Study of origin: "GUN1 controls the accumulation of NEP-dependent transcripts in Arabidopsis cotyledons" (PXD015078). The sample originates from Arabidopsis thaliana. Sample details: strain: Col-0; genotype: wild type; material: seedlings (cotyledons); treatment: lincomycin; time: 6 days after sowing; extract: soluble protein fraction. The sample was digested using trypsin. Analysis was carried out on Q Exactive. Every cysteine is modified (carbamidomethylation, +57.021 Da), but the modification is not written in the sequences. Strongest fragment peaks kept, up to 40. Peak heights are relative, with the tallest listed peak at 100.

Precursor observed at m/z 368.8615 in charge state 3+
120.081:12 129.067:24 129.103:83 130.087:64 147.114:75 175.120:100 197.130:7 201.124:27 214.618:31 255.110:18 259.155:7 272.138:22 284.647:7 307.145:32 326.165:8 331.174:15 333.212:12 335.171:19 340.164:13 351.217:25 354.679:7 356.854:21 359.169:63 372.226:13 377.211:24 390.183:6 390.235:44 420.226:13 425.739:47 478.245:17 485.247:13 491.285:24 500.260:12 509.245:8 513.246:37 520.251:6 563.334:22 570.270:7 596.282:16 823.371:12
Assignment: DRSPGTTGSVK (prob. 99%)
PTMs: none
Calculated monoisotopic mass: 1103.5571 Da
Precursor error: +5.0 ppm
Intensity explained: 49%
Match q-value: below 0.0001
Measured neutral mass: 1103.563 Da
Annotated peaks:
120.081 12 ?
129.067 24 ?
129.103 83 y1-H2O
130.087 64 y1-NH3
147.114 75 y1
175.120 100 ?
197.130 7 ?
201.124 27 ?
214.618 31 ?
255.110 18 b2-NH3
259.155 7 ?
272.138 22 b2
284.647 7 ?
307.145 32 ?
326.165 8 ?
331.174 15 a3
333.212 12 y3
335.171 19 ?
340.164 13 ?
351.217 25 ?
354.679 7 ?
356.854 21 ?
359.169 63 b3
372.226 13 y4-H2O
377.211 24 ?
390.183 6 ?
390.235 44 y4
420.226 13 ?
425.739 47 ?
478.245 17 ?
485.247 13 a5
491.285 24 y5
500.260 12 ?
509.245 8 ?
513.246 37 b5
520.251 6 ?
563.334 22 ?
570.270 7 ?
596.282 16 b6-H2O
823.371 12 ?